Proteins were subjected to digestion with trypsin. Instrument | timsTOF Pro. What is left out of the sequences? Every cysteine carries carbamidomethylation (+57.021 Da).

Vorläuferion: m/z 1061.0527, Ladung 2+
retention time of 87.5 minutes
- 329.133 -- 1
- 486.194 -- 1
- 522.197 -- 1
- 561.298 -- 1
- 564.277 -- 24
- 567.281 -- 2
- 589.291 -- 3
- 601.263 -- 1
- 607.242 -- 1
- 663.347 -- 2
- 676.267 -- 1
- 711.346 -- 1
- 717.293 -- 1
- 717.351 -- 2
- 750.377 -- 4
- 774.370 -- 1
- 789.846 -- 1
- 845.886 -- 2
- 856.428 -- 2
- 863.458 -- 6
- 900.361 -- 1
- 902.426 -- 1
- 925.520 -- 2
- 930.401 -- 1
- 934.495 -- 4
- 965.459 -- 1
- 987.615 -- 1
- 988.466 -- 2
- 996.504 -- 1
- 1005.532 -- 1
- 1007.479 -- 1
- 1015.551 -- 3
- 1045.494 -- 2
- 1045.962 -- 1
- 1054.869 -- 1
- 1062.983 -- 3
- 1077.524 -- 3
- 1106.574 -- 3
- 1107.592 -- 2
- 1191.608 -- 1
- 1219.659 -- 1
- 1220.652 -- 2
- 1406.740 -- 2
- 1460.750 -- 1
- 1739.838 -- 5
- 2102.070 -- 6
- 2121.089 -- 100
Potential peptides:
1. VGFDGLQGQITAALSVPEYR - very high, 99%
PTMs: none
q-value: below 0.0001
Order taken from the database: V1-L6, P17-R20
Matched peaks: 561.298: a6; 564.277: y4; 589.291: b6; 663.347: y5; 717.351: b7; 750.377: y6; 774.370: b8; 863.458: y7; 902.426: b9; 934.495: y8; 1005.532: y9; 1106.574: y10; 1219.659: y11; 1220.652: y11 isotope; 2121.089: precursor